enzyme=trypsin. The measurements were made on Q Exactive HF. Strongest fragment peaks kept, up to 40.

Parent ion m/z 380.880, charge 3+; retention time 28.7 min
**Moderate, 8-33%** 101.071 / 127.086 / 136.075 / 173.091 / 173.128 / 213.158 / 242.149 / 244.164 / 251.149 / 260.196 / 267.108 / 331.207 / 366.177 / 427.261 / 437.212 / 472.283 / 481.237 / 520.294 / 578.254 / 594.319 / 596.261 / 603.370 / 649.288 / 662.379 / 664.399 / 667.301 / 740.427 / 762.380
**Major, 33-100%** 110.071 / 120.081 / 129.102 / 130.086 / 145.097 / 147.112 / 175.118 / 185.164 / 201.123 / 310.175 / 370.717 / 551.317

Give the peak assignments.
y1 +K at 147.11, y2 +I at 260.20, y5 +ETI at 603.37, y6 +H at 740.43, y6++ at 370.72, y7++ +I at 427.26, y9++ +AD at 520.29, b2 +TA at 173.09, b6 at 667.30, y1-H2O at 129.10, y1-NH3 at 130.09, b6-H2O at 649.29, a2 at 145.10, int. IH at 251.15, int. HE at 267.11, int. DIH at 366.18, int. ADIH at 437.21, int. IHET at 481.24, immonium H at 110.07

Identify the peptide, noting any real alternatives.
  TADIHETIIK [0.99]

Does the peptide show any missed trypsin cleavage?
Count: 0.

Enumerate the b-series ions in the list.
b2 and b6.